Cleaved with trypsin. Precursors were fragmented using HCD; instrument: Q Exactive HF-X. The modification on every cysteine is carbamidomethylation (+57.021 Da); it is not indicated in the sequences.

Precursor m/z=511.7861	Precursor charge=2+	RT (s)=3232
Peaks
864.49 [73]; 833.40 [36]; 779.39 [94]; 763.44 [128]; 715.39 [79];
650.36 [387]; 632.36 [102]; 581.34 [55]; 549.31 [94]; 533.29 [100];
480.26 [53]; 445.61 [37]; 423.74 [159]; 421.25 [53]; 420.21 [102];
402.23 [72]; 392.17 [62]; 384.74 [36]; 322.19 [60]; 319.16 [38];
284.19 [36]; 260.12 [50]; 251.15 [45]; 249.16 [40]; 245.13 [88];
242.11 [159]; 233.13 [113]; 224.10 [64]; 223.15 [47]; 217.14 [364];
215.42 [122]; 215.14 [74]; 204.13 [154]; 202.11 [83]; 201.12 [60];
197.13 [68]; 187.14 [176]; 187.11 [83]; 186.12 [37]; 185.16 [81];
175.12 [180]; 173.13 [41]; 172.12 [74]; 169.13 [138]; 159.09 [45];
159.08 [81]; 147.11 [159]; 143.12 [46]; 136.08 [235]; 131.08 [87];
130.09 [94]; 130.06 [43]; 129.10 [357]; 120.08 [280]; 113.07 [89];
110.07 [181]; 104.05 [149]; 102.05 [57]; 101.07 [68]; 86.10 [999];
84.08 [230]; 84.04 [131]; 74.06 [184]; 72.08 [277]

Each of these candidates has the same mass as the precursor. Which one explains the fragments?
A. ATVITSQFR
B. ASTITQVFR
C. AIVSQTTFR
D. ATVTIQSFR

B, sequence ASTITQVFR.

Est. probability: 0.99
Ion assignments: imm. V 72.08 | imm. T 74.06 | imm. Q-17 84.04 | imm. L/I 86.10 | imm. Q 101.07 | imm. F 120.08 | a2 131.08 | b2 159.08 | y1 175.12 | b3-18 242.11 | b3 260.12 | y2 322.19 | y3 421.25 | y7-18^2 423.74 | y4 549.31 | y5 650.36 | y6 763.44 | y7 864.49